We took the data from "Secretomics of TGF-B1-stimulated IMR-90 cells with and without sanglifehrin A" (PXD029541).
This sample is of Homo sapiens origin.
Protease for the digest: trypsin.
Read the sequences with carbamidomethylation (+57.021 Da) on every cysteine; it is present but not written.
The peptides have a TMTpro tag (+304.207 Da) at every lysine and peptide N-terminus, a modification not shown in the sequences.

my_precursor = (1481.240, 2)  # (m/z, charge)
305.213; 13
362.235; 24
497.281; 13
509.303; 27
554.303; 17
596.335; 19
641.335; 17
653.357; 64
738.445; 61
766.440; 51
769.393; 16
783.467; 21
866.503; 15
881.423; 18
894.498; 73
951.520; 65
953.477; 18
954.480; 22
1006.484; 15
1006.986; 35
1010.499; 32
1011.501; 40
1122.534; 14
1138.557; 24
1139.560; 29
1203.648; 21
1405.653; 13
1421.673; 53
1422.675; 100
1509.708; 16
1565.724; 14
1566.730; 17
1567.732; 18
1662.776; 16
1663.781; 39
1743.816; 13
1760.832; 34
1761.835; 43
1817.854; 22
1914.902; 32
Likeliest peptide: GFSGLQGPPGPPGSPGEQGPSGASGPAGPR
Conf.: 99%
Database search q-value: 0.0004
From protein: Collagen alpha-1(I) chain (COL1A1, P02452)
Residues whose order the peaks leave open: P8-P11, G13-S14, P15-E17, P20-S21, G22-A23, P26-R30
Peak labels: intact tag 305.213; b1 362.235; y5 497.281; b2 509.303; y6 554.303; b3 596.335; y7 641.335; b4 653.357; a5 738.445; b5 766.440; y9 769.393; a6 866.503; b6 894.498; b7 951.520; y11 953.477; y11 13C 954.480; y12 1010.499; y12 13C 1011.501; y13 1138.557; y13 13C 1139.560; y16 1421.673; y18 1565.724; y18 13C 1566.730; y18 13C2 1567.732; y19 1662.776